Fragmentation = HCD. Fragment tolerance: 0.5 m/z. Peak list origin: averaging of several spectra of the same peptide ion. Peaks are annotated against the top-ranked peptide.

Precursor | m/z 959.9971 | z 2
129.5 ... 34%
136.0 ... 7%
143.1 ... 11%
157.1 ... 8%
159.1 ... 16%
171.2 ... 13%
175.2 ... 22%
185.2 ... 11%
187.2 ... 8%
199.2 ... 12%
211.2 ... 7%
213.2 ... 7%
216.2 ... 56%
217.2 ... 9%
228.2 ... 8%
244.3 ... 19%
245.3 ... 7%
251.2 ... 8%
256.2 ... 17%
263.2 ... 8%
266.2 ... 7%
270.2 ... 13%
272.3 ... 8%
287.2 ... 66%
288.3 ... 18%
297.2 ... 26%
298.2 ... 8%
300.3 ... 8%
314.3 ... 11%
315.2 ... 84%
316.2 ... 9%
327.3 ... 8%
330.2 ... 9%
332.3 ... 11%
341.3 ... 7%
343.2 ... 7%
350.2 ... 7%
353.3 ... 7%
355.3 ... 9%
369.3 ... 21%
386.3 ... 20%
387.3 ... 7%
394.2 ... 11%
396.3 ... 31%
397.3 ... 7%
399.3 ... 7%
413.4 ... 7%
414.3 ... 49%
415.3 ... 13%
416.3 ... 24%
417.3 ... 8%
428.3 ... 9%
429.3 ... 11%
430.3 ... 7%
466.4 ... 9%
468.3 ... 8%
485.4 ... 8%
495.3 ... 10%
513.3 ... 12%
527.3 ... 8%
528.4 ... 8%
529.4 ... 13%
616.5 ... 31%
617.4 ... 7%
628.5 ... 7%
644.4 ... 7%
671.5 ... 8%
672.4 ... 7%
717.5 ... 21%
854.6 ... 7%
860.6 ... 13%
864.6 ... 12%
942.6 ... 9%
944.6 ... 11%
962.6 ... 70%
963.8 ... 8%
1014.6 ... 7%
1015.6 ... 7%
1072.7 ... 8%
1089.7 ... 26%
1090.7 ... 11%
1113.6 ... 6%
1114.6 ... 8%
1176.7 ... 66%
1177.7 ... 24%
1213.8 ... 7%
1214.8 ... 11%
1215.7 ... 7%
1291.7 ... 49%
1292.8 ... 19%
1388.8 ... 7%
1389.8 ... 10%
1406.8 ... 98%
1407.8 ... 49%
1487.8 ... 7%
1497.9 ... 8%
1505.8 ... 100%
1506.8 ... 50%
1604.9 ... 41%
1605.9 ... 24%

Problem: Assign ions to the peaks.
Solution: y13 (1505.8) | y12 (1406.8) | b4 (315.2) | y10 (1176.7) | a4 (287.2) | b3 (216.2) | y13 M+1 (1506.8) | b5 (414.3) | y12 M+1 (1407.8) | y11 (1291.7) | y14 (1604.9) | b5-H2O (396.3) | y5 (616.5) | y9 (1089.7) | b4-H2O (297.2) | y14 M+1 (1605.9) | y10 M+1 (1177.7) | y3 (416.3) | y1 (175.2) | y6 (717.5) | a5 (386.3) | y11 M+1 (1292.8) | y2 (288.3) | b2 (159.1) | y4 (529.4) | b5 M+1 (415.3) | y7 (864.6) | b6 (513.3) | y8-NH3 (944.6) | y9 M+1 (1090.7) | y12-NH3 (1389.8) | b6-H2O (495.3) | a6 (485.4) | y9-NH3 (1072.7) | y3 M+1 (417.3) | y1-H2O (157.1) | b7 (628.5) | y5 M+1 (617.4) | y13-H2O (1487.8) | y3-NH3 (399.3) | y12-H2O (1388.8)

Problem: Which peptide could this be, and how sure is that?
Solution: SAGVVVDDSQPFTSIQLR (confident)

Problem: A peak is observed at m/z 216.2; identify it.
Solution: That's b3 at m/z 216.2, in other words the first 3 residues (SAG), charge 1+.

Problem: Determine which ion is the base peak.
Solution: The identity of the m/z 1505.8 peak is y13: the last 13 residues (VDDSQPFTSIQLR), charge 1+.

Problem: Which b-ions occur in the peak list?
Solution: b2, b3, b4, b5, b6 and b7.